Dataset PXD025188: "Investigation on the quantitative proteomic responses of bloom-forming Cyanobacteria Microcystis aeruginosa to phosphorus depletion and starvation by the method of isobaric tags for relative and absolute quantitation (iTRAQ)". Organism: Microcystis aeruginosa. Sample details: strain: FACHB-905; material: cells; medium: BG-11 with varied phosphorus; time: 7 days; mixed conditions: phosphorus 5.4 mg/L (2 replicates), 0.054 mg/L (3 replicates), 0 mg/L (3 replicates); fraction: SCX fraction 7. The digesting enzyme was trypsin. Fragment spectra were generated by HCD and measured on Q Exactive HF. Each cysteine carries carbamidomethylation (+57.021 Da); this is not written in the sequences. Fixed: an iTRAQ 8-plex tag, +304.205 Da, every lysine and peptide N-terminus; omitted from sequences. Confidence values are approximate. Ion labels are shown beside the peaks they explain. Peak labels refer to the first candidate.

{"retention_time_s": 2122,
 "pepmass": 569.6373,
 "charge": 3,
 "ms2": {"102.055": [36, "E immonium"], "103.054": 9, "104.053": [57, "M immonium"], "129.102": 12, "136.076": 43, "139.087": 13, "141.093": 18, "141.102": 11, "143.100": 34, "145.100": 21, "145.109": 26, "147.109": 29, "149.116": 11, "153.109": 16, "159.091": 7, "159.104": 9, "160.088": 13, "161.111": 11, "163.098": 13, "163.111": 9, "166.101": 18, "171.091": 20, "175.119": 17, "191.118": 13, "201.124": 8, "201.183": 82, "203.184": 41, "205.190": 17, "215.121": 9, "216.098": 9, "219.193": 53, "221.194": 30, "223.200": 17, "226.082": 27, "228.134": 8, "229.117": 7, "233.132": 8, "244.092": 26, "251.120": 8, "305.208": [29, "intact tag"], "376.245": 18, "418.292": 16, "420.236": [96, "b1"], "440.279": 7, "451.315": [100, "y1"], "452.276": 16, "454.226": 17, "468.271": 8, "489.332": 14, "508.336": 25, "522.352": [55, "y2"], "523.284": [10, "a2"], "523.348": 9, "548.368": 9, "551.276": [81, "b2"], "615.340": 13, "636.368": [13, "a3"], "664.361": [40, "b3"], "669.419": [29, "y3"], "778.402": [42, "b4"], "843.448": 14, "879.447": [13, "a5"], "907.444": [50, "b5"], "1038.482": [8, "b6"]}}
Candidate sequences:
#1 DMINEMFAK [high]
Calculated monoisotopic mass: 1705.8993 Da
Precursor error: -5.4 ppm
Matched intensity: 43%
Bond coverage: 8 of 8
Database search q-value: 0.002
Organism: Microcystis aeruginosa
Order not fixed by the main ion series: none